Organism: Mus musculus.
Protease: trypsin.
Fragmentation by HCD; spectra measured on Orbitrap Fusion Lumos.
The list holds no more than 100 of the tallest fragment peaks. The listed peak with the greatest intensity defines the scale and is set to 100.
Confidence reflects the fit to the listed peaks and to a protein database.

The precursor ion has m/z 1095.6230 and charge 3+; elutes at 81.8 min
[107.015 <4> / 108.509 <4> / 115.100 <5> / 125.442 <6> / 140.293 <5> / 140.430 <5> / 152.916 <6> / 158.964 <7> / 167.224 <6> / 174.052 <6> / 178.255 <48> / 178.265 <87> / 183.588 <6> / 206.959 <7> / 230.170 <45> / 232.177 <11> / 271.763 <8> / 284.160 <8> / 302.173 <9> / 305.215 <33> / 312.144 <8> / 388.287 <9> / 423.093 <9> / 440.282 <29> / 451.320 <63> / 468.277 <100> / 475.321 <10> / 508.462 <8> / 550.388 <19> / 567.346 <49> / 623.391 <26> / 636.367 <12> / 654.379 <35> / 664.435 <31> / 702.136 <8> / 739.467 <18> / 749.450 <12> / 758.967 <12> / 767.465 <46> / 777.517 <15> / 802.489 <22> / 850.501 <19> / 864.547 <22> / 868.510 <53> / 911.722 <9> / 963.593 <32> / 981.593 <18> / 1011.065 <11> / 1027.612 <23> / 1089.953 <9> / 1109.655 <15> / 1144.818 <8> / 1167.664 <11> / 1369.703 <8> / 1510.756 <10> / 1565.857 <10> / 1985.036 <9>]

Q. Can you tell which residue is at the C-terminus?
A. Lysine (K)

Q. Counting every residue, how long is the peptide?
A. 22 amino acid residues.

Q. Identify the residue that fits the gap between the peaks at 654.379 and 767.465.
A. The peaks are 113.086 apart, matching leucine or isoleucine (L/I) with residue mass 113.084.

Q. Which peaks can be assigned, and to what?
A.
451.320 → y1 +K(tmtpro)
550.388 → y2 +V
664.435 → y3 +N
777.517 → y4 +I
864.547 → y5 +S
1027.612 → y6 +Y
758.967 → y8^2 +GK(tmtpro)
802.489 → y9^2 +S
468.277 → b1 +(tmtpro)-Y
567.346 → b2 +V
654.379 → b3 +S
767.465 → b4 +L
868.510 → b5 +T
981.593 → b6 +I
1109.655 → b7 +Q
636.367 → b3-18
749.450 → b4-18
850.501 → b5-18
963.593 → b6-18
440.282 → a1
739.467 → a4
1089.953 → prec-17^3
284.160 → int(SLT-18)
302.173 → int(SLT)
305.215 → whole tag

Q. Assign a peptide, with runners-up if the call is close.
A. (tmtpro)-YVSLTIQGVTAEDSGK(tmtpro)YSINVK(tmtpro)
Chance of being right: 99%

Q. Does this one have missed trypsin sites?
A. After K16; 1 in total.